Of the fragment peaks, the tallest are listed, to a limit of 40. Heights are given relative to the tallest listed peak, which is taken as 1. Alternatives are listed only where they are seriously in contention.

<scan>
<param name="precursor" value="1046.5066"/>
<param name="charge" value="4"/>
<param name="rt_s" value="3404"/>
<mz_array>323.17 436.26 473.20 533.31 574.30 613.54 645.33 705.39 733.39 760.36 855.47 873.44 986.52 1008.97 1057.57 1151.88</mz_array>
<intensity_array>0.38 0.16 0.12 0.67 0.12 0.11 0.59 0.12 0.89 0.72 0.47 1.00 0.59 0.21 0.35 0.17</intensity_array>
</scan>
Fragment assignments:
ion	m/z
y5	574.30
y6	645.33
y6^2+	323.17
y7	760.36
y8	873.44
y9	986.52
y10	1057.57
y18^2+	1008.97
b7	733.39
a7	705.39
int(PPLQ)	436.26
int(PPYD)	473.20
int(PPPLQ)	533.31
Peptide: EAPPPLQPPQPPSPTEDEKMPPYDEETQAIIDAAQEAR
Reliability: tentative
Observed mass: 4181.997 Da

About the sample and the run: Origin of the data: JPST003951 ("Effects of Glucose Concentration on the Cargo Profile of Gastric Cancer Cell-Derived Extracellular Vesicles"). Organism: Mus musculus. Recorded for this sample: strain: GAN-KP gastric cancer cells; material: extracellular vesicles from conditioned medium. enzyme=trypsin. Run on Q Exactive.